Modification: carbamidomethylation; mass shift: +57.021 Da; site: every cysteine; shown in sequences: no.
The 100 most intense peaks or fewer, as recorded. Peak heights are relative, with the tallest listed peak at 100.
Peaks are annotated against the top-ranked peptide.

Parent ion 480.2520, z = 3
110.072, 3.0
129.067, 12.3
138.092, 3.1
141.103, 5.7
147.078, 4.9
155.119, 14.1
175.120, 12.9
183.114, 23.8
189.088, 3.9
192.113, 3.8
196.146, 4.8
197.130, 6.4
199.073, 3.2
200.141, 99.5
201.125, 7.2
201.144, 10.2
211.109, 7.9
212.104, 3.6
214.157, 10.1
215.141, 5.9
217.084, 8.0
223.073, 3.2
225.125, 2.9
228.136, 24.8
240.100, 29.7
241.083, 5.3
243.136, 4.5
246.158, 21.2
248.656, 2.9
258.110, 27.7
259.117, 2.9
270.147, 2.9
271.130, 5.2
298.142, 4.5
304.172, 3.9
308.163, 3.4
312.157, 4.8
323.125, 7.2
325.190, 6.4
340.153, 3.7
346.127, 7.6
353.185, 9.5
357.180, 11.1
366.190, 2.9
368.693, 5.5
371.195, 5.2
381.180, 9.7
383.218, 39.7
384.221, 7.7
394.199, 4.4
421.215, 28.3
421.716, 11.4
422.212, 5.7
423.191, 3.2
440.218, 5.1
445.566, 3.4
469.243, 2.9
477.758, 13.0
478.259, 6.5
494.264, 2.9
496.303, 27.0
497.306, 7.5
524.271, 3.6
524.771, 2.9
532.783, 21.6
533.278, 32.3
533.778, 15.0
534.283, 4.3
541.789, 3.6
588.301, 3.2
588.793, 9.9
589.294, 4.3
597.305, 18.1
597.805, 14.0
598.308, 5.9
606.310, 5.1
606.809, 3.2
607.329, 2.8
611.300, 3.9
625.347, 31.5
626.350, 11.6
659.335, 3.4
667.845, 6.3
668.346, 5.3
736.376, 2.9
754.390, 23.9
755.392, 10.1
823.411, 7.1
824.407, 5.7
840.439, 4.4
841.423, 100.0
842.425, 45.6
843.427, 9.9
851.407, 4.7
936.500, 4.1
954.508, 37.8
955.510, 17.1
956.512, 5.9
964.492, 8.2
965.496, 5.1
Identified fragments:
mz,ion
175.120,y1 +R
246.158,y2 +A
383.218,y3 +H
192.113,y3++
496.303,y4 +I
248.656,y4++
625.347,y5 +Q(deam)
754.390,y6 +E
841.423,y7 +S
421.215,y7++
954.508,y8 +I
477.758,y8++
541.789,y9++ +Q
606.310,y10++ +E
228.136,b2 +NL
357.180,b3 +E
366.190,y3-NH3
736.376,y6-H2O
368.693,y6-H2O++
823.411,y7-H2O
936.500,y8-H2O
469.243,y8-NH3++
532.783,y9-H2O++
533.278,y9-NH3++
211.109,b2-NH3
340.153,b3-NH3
200.141,a2
183.114,internal IS-H2O
189.088,internal SE-CO
199.073,internal SE-H2O
201.125,internal IS
215.141,internal LE-CO
217.084,internal SE
225.125,internal LE-H2O
240.100,internal EQ-H2O
243.136,internal LE
258.110,internal EQ
346.127,internal SEQ(deam)
353.185,internal LEQ-H2O
371.195,internal LEQ
110.072,immonium H
201.144,a2 M+1
384.221,y3 M+1
421.716,y7++ M+1
478.259,y8++ M+1
497.306,y4 M+1
533.778,y9-NH3++ M+1
534.283,y9-NH3++ M+2
606.809,y10++ M+1
626.350,y5 M+1
755.392,y6 M+1
842.425,y7 M+1
843.427,y7 M+2
955.510,y8 M+1
956.512,y8 M+2
ID: NLEQISEQ(deam)IHAR 0.99
Error: +9.0 ppm
Protein: SH3 domain-binding protein 5-like (SH3BP5L, Q7L8J4)
Position in protein: 263-274
Stretches of unproven order: N1-L2

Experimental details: The sample under study is from Homo sapiens. The enzyme used for digestion was trypsin. Fragmentation method: HCD.